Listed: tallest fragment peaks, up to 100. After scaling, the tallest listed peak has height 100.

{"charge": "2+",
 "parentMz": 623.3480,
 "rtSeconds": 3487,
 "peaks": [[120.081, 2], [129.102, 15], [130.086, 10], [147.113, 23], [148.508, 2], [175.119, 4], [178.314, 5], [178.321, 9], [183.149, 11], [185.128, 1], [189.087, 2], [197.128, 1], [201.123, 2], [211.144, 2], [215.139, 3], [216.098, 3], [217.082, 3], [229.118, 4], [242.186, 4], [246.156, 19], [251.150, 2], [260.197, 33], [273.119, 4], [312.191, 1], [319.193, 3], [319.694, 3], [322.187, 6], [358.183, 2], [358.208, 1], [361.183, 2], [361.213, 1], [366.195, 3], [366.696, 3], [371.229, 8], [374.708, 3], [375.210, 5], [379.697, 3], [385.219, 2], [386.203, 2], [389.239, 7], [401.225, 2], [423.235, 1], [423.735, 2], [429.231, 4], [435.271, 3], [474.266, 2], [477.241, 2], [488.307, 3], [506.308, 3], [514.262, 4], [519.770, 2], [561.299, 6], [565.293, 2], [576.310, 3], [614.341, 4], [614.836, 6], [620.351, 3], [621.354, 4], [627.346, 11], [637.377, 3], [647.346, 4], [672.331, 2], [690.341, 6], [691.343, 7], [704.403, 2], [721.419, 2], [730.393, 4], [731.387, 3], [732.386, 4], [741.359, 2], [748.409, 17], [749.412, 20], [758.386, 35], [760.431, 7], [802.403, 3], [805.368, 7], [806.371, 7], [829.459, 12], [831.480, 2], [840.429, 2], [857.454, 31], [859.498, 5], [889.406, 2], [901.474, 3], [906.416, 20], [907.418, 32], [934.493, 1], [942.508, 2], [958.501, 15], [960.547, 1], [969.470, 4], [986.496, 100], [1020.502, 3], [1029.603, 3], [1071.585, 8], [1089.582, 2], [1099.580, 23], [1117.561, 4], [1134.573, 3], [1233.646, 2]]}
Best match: RVEELMVELK - confident, 99%
Modifications: none; Calculated mass: 1244.6799 Da; Cleavages seen: 8 of 9; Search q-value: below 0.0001; Order taken from the database: V2-E3
What each peak is:
129.102,y1-H2O
130.086,y1-NH3
147.113,y1
201.123,VE-CO internal
229.118,VE internal
242.186,y2-H2O
260.197,y2
358.208,y6-NH3^2+
371.229,y3-H2O
379.697,b6^2+
385.219,b3
389.239,y3
429.231,b7^2+
488.307,y4
514.262,b4
614.341,precursor-H2O^2+
614.836,precursor-NH3^2+
627.346,b5
730.393,a6
741.359,b6-NH3
758.386,b6
829.459,a7
840.429,b7-NH3
857.454,b7
958.501,a8
969.470,b8-NH3
986.496,b8
1071.585,a9
1089.582,y9
1099.580,b9
Probably mixed in: LAHLANQPITDESLDAR, charge 3, m/z 621.99; its peaks: y1 175.119, b2 185.128, y2 246.156, b3 322.187, y3 361.183, b4 435.271, y4 474.266, b5 506.308, y5 561.299, b6 620.351, y6 690.341, b7 748.409, y7 805.368, y8 906.416

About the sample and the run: Proteins were subjected to digestion with trypsin. Precursor fragmentation: HCD.